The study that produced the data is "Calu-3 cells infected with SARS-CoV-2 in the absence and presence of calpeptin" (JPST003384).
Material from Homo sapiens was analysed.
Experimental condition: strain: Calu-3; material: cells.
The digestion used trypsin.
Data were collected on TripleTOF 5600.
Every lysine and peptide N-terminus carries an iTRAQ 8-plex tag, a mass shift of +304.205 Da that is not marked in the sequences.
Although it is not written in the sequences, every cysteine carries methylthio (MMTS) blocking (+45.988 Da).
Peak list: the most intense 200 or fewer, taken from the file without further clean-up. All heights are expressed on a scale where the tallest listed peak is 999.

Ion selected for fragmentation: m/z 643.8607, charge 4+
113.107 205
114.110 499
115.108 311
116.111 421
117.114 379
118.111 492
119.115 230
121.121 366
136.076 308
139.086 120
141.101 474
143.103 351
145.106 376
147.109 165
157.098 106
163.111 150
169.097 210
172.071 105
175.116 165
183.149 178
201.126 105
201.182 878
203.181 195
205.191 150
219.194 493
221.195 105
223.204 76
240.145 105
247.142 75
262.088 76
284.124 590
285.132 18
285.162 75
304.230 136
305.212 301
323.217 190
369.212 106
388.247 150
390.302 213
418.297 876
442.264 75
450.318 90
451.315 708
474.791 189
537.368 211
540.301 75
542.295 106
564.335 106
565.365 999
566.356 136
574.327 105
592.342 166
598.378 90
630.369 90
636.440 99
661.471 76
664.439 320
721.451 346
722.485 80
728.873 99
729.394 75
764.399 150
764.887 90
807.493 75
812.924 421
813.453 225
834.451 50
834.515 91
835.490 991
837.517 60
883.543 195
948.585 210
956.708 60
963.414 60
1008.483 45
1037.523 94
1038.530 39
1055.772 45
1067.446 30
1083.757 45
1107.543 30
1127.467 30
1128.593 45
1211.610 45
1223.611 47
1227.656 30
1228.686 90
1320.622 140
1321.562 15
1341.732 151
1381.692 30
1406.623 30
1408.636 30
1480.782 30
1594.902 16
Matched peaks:
y1 +R 175.12
y4 +EFK 883.54
y4^2 442.26
y8 1341.73
y9^2 +D 728.87
y10^2 +A 764.40
y11^2 +P 812.92
y11^3 542.30
b1 +L 418.30
b2 +F 565.37
b3 +V 664.44
b4 +G 721.45
b5 +N 835.49
b6 +L 948.59
y7-17 1211.61
a1 390.30
a2 537.37
a3 636.44
internal-PAD 284.12
tag ion 305.21
reporter ion 113.11
reporter ion 114.11
reporter ion 115.11
reporter ion 116.11
reporter ion 117.11
reporter ion 118.11
reporter ion 119.12
reporter ion 121.12
Suggested sequence: LFVGNLPADITEDEFKR
Match confidence: near certain, 99%
PTMs: only the fixed ones | Mass error: -0.8 ppm | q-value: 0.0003